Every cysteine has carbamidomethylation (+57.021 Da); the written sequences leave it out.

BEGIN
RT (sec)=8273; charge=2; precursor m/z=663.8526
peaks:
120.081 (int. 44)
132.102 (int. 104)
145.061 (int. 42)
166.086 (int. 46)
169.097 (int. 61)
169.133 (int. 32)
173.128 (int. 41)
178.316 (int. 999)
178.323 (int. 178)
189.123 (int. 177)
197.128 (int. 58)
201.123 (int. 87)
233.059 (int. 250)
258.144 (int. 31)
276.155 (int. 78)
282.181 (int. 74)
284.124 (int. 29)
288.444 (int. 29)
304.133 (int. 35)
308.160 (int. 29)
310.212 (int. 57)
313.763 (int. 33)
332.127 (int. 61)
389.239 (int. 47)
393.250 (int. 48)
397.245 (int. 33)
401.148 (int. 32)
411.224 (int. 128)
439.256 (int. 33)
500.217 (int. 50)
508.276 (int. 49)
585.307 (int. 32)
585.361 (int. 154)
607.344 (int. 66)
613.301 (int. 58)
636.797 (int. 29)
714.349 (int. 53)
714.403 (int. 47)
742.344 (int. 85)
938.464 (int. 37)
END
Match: LECLPQ(deam)VPISGL (prob. 80%) or SLGRQCVHLSGL (prob. 10%)
Measured neutral mass: 1325.691 Da
Interpreted peaks (best match): y1 at 132.102 | y2 at 189.123 | y3-H2O at 258.144 | y3 at 276.155 | int(VPI) at 310.212 | y4 at 389.239 | int(VPIS) at 397.245 | int(LPQ(deam)V) at 439.256 | int(ECLP) at 500.217 | a5 at 585.307 | y6 at 585.361 | b5 at 613.301 | a6 at 714.349 | y7 at 714.403 | b6 at 742.344 | b8 at 938.464

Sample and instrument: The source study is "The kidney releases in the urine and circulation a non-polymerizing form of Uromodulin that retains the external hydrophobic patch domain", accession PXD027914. This sample is of Homo sapiens origin. The sample: method: Orbitrap Fusion Lumos, chymotrypsin digest, EThcD. Protease used: chymotrypsin. Spectra were acquired by HCD fragmentation.